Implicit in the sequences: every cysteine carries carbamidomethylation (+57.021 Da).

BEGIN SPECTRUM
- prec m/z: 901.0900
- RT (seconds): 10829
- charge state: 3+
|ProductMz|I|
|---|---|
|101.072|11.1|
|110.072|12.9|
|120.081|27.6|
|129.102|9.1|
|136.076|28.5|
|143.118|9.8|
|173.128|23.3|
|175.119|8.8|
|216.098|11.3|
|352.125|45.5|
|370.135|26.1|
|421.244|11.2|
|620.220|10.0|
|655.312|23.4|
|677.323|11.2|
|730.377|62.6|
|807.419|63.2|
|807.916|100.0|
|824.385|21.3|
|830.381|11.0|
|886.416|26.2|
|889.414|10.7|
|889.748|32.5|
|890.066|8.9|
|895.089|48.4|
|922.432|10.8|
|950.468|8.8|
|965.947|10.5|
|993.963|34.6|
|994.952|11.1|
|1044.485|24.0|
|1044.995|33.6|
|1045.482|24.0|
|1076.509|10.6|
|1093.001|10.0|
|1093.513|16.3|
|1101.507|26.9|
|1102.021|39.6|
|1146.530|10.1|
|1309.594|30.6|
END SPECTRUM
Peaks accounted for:
| m/z | ion |
|---|---|
| 175.12 | y1 |
| 677.32 | y7 |
| 824.39 | y8 |
| 1146.53 | y11 |
| 1309.59 | y12 |
| 655.31 | y12^2 |
| 886.42 | y16^2 |
| 993.96 | y19^2 |
| 1044.49 | y20^2 |
| 1101.51 | y21^2 |
| 1093.00 | y21-NH3^2 |
| 370.14 | b5-NH3 |
| 101.07 | a1 |
| 895.09 | precursor-H2O^3 |
| 216.10 | internal-GSA |
| 110.07 | immonium H |
| 120.08 | immonium F |
| 136.08 | immonium Y |
| 1045.00 | y20^2 isotope |
Proposed peptide: QGGSGLNTGSALSYVYANHFTEAGGSR
Probability: 90%
Modified residues: none
Formula: C115H173N35O41
Theoretical neutral mass: 2700.2528 Da
Precursor mass error: -1.7 ppm
Matched intensity: 45%
Cleavages seen: 9 of 26
Precursor neutral mass: 2700.248 Da
Order not shown by the fragments: Q1-L6, G9-A11, L12-V15, A17-H19, T21-S26

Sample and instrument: Source species: Homo sapiens. Recorded for this sample: material: formalin-fixed paraffin-embedded tumor tissue; clinical group: diffuse large B-cell lymphoma; mixed: patient tumor and super-SILAC cell line standard; extract: tryptic peptides, strong anion exchange fractionation. Fragmentation was done with HCD.